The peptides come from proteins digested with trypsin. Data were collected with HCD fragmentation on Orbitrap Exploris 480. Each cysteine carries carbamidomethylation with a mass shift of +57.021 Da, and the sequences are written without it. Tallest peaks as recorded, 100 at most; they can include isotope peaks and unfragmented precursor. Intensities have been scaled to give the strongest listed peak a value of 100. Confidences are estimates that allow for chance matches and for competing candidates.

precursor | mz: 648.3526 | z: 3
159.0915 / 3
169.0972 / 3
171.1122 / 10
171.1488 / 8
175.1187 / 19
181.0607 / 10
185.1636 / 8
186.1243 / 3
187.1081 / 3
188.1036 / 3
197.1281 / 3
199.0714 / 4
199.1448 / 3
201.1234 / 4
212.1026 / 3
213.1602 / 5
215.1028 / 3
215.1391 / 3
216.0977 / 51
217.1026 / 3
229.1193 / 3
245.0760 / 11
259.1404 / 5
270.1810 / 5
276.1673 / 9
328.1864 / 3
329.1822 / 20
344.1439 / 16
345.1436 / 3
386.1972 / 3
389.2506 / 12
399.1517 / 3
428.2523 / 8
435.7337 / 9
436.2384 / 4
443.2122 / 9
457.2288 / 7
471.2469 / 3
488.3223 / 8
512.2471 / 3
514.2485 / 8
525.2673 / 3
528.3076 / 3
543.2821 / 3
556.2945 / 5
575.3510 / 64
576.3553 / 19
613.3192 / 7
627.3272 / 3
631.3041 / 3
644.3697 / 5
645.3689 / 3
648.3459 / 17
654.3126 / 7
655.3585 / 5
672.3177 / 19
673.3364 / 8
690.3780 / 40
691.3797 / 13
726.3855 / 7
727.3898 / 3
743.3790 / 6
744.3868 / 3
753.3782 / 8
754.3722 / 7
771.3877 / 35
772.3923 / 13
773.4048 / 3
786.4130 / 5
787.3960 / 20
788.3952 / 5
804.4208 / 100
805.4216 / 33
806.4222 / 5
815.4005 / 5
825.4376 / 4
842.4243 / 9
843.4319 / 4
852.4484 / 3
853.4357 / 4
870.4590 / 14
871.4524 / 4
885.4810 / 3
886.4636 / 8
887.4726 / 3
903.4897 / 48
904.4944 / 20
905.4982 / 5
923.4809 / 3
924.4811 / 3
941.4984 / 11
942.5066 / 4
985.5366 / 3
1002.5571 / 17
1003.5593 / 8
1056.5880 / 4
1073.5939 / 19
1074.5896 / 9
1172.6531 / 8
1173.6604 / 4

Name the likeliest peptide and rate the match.
SQLVDEVVAVVNN[+0.9840]SVITR [0.99]

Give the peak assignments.
804.4208: y7; 575.3510: y5; 216.0977: b2; 903.4897: y8; 690.3780: y6; 771.3877: b7; 805.4216: y7 13C; 787.3960: y7-NH3; 329.1822: b3; 904.4944: y8 13C; 1073.5939: y10; 175.1187: y1; 672.3177: b6; 576.3553: y5 13C; 1002.5571: y9; 344.1439: internal VDE; 870.4590: b8; 691.3797: y6 13C; 772.3923: b7 13C; 389.2506: y3; 941.4984: b9; 245.0760: internal DE; 171.1122: internal VA; 443.2122: internal VDEV; 276.1673: y2; 1074.5896: y10 13C; 1003.5593: y9 13C; 488.3223: y4; 753.3782: b7-H2O; 171.1488: internal VV-CO; 886.4636: y8-NH3; 1172.6531: y11; 185.1636: internal LV-CO; 428.2523: b4; 654.3126: b6-H2O; 457.2288: internal LVDE; 905.4982: y8 13C2; 270.1810: internal VVA; 213.1602: internal LV; 786.4130: y7-H2O; 788.3952: y7-NH3 13C; 259.1404: y2-NH3; 806.4222: y7 13C2; 199.0714: b2-NH3; 201.1234: internal EV-CO; 1173.6604: y11 13C; 853.4357: b8-NH3; 942.5066: b9 13C; 169.0972: internal SV-H2O; 985.5366: y9-NH3; 543.2821: b5; 215.1391: internal IT; 187.1081: internal SV; 229.1193: internal EV; 887.4726: y8-NH3 13C; 525.2673: b5-H2O; 188.1036: a2; 852.4484: b8-H2O; 217.1026: b2 13C; 197.1281: internal IT-H2O; 328.1864: internal LVD; 345.1436: internal VDE 13C; 199.1448: internal VV; 186.1243: y3-H2O^2; 923.4809: b9-H2O; 924.4811: b9-H2O 13C; 885.4810: y8-H2O; 215.1028: internal VD

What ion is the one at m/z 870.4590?
That peak, m/z 870.4590, is b8: the first 8 residues (SQLVDEVV), charge 1+.

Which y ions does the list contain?
y1, y2, y3, y4, y5, y6, y7, y8, y9, y10 and y11.